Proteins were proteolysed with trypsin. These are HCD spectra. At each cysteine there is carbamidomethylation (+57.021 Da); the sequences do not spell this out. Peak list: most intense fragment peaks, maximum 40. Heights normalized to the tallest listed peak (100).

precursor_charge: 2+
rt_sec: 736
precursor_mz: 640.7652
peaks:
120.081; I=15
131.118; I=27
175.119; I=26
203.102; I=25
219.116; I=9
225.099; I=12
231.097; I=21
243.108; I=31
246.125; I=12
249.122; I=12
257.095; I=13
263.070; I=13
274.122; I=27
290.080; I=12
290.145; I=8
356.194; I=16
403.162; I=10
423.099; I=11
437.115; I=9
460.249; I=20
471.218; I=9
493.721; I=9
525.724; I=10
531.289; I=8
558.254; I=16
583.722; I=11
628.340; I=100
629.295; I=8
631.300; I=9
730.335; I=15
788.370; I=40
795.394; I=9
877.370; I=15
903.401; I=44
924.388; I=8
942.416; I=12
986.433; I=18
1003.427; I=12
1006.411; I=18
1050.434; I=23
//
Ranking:
1. TEM[+15.9949]DCPAGLDR 99%
Mods: oxidation on M3; Precursor error: -1.1 ppm; Backbone bonds with an ion: 8 of 10; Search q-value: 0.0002; Observed mass: 1279.516 Da
Marked peaks:
  175.119 y1
  203.102 a2
  231.097 b2
  263.070 internal M[+15.9949]D
  290.145 y2
  423.099 internal M[+15.9949]DC
  460.249 y4
  493.721 y9-CH4SO^2
  525.724 y9^2
  531.289 y5
  628.340 y6
  788.370 y7
  903.401 y8
  986.433 y9-CH4SO
  1050.434 y9